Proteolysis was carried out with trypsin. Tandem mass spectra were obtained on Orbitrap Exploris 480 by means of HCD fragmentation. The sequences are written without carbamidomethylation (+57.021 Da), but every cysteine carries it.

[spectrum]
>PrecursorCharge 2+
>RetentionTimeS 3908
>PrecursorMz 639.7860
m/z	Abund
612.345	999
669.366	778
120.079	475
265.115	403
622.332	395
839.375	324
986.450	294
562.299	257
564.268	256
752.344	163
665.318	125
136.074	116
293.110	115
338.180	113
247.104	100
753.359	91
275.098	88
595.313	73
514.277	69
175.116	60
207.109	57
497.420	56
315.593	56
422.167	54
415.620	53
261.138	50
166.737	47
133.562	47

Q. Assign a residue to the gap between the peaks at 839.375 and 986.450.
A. Gap 147.075: phenylalanine (F), residue mass 147.068.

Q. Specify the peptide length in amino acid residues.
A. The peptide is 10 residues long.

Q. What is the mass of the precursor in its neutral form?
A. The calculation (m/z − 1.00728) × 2 returns 1277.557 Da.

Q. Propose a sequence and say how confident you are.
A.
1) EYFSSTPEYR, high

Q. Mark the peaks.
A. {"120.079": "immonium F", "136.074": "immonium Y", "175.116": "y1+", "265.115": "a2+", "275.098": "b2-H2O+", "293.110": "b2+", "338.180": "y2+", "422.167": "b3-H2O+", "564.268": "y4+", "665.318": "y5+", "752.344": "y6+", "839.375": "y7+", "986.450": "y8+"}

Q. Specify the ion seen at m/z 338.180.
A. m/z: 338.180 | Ion: y2+ | Description: the last 2 residues (YR), charge 1+

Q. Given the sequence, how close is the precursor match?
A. theoretical_mz=639.7855; error=+0.8 ppm.

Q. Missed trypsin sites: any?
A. None.